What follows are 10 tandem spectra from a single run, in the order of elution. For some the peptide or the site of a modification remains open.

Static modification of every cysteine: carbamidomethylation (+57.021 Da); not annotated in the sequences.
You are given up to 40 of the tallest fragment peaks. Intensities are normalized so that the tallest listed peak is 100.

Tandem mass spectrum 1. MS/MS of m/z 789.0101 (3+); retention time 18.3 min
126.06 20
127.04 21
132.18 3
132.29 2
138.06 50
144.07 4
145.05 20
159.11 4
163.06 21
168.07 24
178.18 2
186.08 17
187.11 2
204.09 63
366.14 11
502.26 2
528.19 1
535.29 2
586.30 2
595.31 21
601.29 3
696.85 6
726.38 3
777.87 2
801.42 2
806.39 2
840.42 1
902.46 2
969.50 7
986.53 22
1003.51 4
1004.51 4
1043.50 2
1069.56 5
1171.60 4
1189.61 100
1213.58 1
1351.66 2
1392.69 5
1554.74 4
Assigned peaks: b2 187.11, b7 726.38, b8 840.42, a2 159.11, HexNAc fragment 138.06, HexNAc fragment 144.07, HexNAc-2H2O 168.07, HexNAc-H2O 186.08, HexNAc 204.09, HexHexNAc 366.14, Hex2HexNAc 528.19, Y1^2 595.31, Y2^2 696.85, Y3^2 777.87, Y0 986.53, Y1 1189.61, Y2 1392.69, Y3 1554.74
Proposed sequence: SVTTSLHN[+1378.4757]K
Posterior probability: 0.90
Precursor error: +5.7 ppm
Protein match: Sortilin-related receptor (Sorl1, O88307)

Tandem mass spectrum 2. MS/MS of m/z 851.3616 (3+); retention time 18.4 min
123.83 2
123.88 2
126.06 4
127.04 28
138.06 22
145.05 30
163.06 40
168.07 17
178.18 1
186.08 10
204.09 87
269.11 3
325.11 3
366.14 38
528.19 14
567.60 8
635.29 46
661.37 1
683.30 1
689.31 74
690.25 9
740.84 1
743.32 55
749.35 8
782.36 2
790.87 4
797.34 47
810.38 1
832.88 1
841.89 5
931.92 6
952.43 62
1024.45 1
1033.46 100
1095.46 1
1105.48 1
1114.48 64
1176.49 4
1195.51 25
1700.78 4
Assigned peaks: -
Proposed sequence: no reliable match

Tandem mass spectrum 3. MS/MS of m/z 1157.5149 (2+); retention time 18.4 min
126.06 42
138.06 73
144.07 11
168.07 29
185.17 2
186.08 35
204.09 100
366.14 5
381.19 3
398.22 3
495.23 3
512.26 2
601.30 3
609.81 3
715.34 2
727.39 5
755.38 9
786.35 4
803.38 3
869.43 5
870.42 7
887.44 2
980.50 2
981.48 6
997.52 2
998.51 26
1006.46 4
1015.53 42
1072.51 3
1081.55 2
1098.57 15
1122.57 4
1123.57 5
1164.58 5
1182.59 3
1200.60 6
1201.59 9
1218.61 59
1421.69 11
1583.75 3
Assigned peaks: y3 398.22, y4 512.26, y6 803.38, b6 755.38, b7 869.43, y3-NH3 381.19, y4-NH3 495.23, y6-NH3 786.35, b5-NH3 601.30, a2 185.17, a6 727.39, HexNAc fragment 138.06, HexNAc fragment 144.07, HexNAc-2H2O 168.07, HexNAc-H2O 186.08, HexNAc 204.09, HexHexNAc 366.14, Y1^2 609.81, Y0 1015.53, Y1 1218.61, Y2 1421.69, Y3 1583.75
Proposed sequence: VIYQNHN[+1298.4760]K
Posterior probability: 0.90
Precursor error: +6.3 ppm

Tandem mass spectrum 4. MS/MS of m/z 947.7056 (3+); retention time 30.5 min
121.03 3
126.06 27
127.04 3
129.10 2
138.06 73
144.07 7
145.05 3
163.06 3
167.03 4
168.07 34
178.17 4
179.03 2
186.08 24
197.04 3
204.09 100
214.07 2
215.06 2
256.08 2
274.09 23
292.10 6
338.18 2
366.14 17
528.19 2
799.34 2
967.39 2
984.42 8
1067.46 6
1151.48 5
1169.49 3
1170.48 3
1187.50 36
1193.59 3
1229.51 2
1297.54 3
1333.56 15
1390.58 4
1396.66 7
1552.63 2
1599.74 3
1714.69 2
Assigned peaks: y2 338.18, y6 799.34, HexNAc fragment 138.06, HexNAc fragment 144.07, HexNAc-2H2O 168.07, HexNAc-H2O 186.08, HexNAc 204.09, NeuAc-H2O 274.09, NeuAc 292.10, HexHexNAc 366.14, Hex2HexNAc 528.19, Y0 984.42, Y1 1187.50, Y1+Fuc 1333.56, Y2 1390.58, Y3 1552.63, Y4 1714.69
Proposed sequence: NASNMEYR with an N-glycan of about 1857 Da, composition not settled
Posterior probability: 0.90

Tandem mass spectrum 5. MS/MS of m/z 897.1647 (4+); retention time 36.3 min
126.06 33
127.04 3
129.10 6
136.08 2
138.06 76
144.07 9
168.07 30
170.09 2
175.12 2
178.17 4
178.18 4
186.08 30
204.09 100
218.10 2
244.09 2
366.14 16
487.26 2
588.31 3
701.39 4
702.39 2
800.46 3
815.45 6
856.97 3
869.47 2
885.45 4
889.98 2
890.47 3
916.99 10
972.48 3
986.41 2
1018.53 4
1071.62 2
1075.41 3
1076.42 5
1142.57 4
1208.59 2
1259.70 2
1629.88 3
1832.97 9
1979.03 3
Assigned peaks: y1 175.12, y4 487.26, y5 588.31, y6 701.39, y7 800.46, y10 1071.62, y12 1259.70, HexNAc fragment 138.06, HexNAc fragment 144.07, HexNAc-2H2O 168.07, HexNAc-H2O 186.08, HexNAc 204.09, HexHexNAc 366.14, Y0^2 815.45, Y1^2 916.99, Y2^2 1018.53, Y0 1629.88, Y1 1832.97, Y1+Fuc 1979.03
Proposed sequence: GKANSTGTLVITNPTR with an N-glycan of about 1956 Da, composition not settled
Posterior probability: 0.90

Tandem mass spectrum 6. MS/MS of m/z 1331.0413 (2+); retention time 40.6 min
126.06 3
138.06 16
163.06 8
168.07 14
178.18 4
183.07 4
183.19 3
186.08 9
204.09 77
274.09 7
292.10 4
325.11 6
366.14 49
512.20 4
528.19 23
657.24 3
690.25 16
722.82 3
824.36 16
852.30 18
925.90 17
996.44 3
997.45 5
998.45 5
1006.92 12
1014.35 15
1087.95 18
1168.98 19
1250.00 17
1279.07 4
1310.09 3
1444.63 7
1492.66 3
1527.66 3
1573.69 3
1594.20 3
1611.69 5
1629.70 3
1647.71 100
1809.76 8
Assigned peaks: -
Proposed sequence: no confident match

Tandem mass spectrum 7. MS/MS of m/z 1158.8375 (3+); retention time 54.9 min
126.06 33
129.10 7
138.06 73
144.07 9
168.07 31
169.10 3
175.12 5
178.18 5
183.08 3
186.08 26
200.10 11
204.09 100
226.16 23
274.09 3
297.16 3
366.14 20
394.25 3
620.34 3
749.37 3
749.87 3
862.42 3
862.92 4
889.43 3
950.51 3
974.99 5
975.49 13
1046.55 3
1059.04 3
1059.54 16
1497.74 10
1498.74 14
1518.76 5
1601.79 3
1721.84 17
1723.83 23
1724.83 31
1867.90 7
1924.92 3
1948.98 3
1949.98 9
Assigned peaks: -
Proposed sequence: no confident match

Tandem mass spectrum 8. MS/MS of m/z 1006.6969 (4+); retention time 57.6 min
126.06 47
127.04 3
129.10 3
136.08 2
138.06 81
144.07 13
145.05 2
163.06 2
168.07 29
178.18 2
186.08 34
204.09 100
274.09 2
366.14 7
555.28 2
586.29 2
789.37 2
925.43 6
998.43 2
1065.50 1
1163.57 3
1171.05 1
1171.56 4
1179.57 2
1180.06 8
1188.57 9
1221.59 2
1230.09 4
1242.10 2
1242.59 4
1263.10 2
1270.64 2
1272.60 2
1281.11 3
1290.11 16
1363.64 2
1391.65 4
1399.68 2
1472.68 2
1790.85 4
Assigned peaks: y5 586.29, b4 555.28, b8 925.43, b10 1171.56, b11 1270.64, b12 1399.68, b15 1790.85, y1-H2O 129.10, HexNAc fragment 138.06, HexNAc fragment 144.07, HexNAc-2H2O 168.07, HexNAc-H2O 186.08, HexNAc 204.09, HexHexNAc 366.14, Y1^2 1290.11, Y2^2 1391.65, Y3^2 1472.68, imm Y 136.08
Proposed sequence: HNFRPGTDFVVEYIDSNHTK plus an N-glycan near 1648 Da; its composition is open
Posterior probability: 0.90

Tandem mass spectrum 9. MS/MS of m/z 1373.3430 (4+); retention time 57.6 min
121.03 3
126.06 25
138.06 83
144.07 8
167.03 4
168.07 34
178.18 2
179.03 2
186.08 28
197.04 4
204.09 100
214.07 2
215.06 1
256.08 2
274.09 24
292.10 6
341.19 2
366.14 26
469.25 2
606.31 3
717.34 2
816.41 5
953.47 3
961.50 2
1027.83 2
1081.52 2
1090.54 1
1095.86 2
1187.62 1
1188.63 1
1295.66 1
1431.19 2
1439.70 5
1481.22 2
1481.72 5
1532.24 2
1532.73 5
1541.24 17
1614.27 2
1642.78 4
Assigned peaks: y3 341.19, y4 469.25, y5 606.31, y8 961.50, y9 1090.54, b6 717.34, b7 816.41, b8 953.47, b10 1081.52, b12 1295.66, HexNAc fragment 138.06, HexNAc fragment 144.07, HexNAc-2H2O 168.07, HexNAc-H2O 186.08, HexNAc 204.09, NeuAc-H2O 274.09, NeuAc 292.10, HexHexNAc 366.14, Y1^3 1027.83, Y0^2 1439.70, Y1^2 1541.24, Y1+Fuc^2 1614.27, Y2^2 1642.78
Proposed sequence: VFFGEHVHGATINFTMENQIHQHGK carrying about 2612 Da of N-glycan of unsettled composition
Posterior probability: 0.90

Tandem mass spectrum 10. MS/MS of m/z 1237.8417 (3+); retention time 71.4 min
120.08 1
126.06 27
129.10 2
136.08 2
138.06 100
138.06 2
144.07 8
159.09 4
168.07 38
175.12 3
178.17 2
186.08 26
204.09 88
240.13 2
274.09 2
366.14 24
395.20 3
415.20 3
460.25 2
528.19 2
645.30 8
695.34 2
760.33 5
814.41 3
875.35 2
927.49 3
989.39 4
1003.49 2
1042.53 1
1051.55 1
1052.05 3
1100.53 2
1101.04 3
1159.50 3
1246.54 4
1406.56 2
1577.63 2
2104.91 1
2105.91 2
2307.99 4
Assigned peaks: y1 175.12, y3 395.20, y5 645.30, y6 760.33, y7 875.35, y8 989.39, y10 1159.50, y11 1246.54, y12 1406.56, y14 1577.63, b3 415.20, HexNAc fragment 138.06, HexNAc fragment 144.07, HexNAc-2H2O 168.07, HexNAc-H2O 186.08, HexNAc 204.09, HexHexNAc 366.14, Hex2HexNAc 528.19, Y0 2104.91, Y1 2307.99, imm Y 136.08, imm W 159.09, Y0+i 2105.91
Proposed sequence: LDWLGNCSGLNDDSYGYR, glycosylated (about 1607 Da of glycan, composition uncertain)
Posterior probability: 0.90

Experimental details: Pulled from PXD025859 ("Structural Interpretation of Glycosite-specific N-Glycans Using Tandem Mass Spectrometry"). Proteins reduced (DTT), alkylated (iodoacetamide), trypsin digested twice, desalted on C18/HLB; intact glycopeptides enriched by Oasis MAX and/or ZIC-HILIC in different orders; some treated with exoglycosidases; LC-MS/MS on Orbitrap Fusion Lumos with stepped collision energy. Sample conditions: organism: Mus musculus; material: brain; treatment: untreated; extract: MAX glycopeptide enrichment. Digestion of the proteins employed trypsin. Note that the data were acquired on Orbitrap Fusion Lumos with HCD fragmentation.